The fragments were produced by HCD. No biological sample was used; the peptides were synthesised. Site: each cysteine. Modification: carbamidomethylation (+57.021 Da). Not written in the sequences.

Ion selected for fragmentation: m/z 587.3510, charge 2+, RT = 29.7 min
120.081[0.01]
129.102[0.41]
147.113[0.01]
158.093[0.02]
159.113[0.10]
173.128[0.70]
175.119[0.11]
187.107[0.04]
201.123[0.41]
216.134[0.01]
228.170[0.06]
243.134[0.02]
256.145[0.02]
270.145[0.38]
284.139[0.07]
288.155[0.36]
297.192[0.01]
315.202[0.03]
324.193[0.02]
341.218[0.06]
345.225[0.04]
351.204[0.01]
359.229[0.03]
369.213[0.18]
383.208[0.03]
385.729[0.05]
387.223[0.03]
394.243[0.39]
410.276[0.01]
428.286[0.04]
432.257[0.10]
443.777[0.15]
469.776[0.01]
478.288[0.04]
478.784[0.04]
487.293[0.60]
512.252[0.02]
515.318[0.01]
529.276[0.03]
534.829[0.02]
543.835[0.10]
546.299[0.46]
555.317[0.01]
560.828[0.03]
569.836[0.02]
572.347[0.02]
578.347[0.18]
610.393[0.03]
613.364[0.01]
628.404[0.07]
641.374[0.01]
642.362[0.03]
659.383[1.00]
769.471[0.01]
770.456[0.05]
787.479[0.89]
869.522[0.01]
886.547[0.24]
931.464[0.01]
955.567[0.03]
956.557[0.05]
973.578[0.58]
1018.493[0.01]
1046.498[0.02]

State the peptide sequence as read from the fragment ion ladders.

Converting the precursor at m/z 587.3510 (2+) to neutral mass gives 1172.687 Da.

y ladder, read from the C-terminal end, beginning with water plus a proton (19.018):
y1 175.119: +156.101 = R
y3 345.225: +170.106 = maybe A + V, or G + L/I; order not shown
y4 432.257: +87.032 = S
y5 546.299: +114.042 = N
y6 659.383: +113.084 = L/I
y7 787.479: +128.096 = K
y8 886.547: +99.068 = V
y9 973.578: +87.031 = S
Taking the last y ion from MH+ leaves 200.12 = maybe L/I + S, or T + V; order not shown

b ions in order from the N-terminus, measured from a proton (1.007):
b2 201.123: +200.116 = maybe L/I + S, or T + V; order not shown
b3 288.155: +87.032 = S
b4 387.223: +99.068 = V
b5 515.318: +128.095 = K
b6 628.404: +113.086 = L/I

These steps get as far as <200.116>SVKLNS<170.106>R, leaving the gaps open. Read L as L or I.

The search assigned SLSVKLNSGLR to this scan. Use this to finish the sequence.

200.116 = SL (calculated 200.116)
170.106 = GL (calculated 170.106)
Total: 1172.688 Da calculated, 1172.687 Da from the precursor.

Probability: 99%
Ion assignments: 158.093 -> y1-17 | 159.113 -> int. SV-28 | 173.128 -> a2 | 175.119 -> y1 | 187.107 -> int. SV | 201.123 -> b2 | 228.170 -> int. VK | 270.145 -> b3-18 | 288.155 -> b3 | 297.192 -> int. SVK-18 | 315.202 -> int. SVK | 345.225 -> y3 | 359.229 -> a4 | 369.213 -> b4-18 | 385.729 -> y7-17^2 | 387.223 -> b4 | 394.243 -> y7^2 | 428.286 -> int. LSVK | 432.257 -> y4 | 443.777 -> y8^2 | 478.288 -> y9-18^2 | 478.784 -> y9-17^2 | 487.293 -> y9^2 | 515.318 -> b5 | 529.276 -> y5-17 | 534.829 -> y10-18^2 | 543.835 -> y10^2 | 546.299 -> y5 | 578.347 -> p-18^2 | 610.393 -> b6-18 | 628.404 -> b6 | 641.374 -> y6-18 | 642.362 -> y6-17 | 659.383 -> y6 | 769.471 -> y7-18 | 770.456 -> y7-17 | 787.479 -> y7 | 869.522 -> y8-17 | 886.547 -> y8 | 955.567 -> y9-18 | 956.557 -> y9-17 | 973.578 -> y9